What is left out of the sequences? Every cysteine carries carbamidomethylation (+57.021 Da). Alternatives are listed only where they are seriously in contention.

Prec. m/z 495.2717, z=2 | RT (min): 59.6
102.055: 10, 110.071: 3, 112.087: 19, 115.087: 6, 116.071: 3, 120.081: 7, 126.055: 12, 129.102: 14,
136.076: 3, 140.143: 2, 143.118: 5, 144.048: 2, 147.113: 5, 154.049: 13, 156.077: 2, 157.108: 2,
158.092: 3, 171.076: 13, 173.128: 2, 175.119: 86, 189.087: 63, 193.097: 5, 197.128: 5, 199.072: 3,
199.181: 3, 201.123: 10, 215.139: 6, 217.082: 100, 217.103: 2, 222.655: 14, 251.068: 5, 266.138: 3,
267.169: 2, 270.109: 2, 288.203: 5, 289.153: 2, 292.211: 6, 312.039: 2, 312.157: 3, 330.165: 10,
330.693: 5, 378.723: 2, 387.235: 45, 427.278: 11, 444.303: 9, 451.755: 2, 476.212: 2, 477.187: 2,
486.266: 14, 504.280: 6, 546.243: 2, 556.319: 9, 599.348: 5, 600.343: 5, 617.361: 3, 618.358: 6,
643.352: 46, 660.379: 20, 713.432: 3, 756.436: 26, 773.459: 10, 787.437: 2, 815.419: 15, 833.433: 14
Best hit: SEISELRR, likely, 70%
Measured neutral mass: 988.529 Da
Peak labels: 102.055 -> immonium E, 112.087 -> immonium R-NH3, 157.108 -> y1-H2O, 158.092 -> y1-NH3, 173.128 -> IS-CO internal, 175.119 -> y1, 189.087 -> a2, 199.072 -> b2-H2O, 201.123 -> IS internal, 217.082 -> b2, 312.157 -> b3-H2O, 330.165 -> b3, 330.693 -> y5²⁺, 378.723 -> y6-NH3²⁺, 387.235 -> y6²⁺, 427.278 -> y3-NH3, 444.303 -> y3, 451.755 -> y7²⁺, 486.266 -> parent-H2O²⁺, 546.243 -> b5, 556.319 -> y4-NH3, 643.352 -> y5-NH3, 660.379 -> y5, 756.436 -> y6-NH3, 773.459 -> y6, 815.419 -> b7

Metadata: The peptides result from digestion with trypsin. The instrument was Q Exactive, and the fragmentation method was HCD.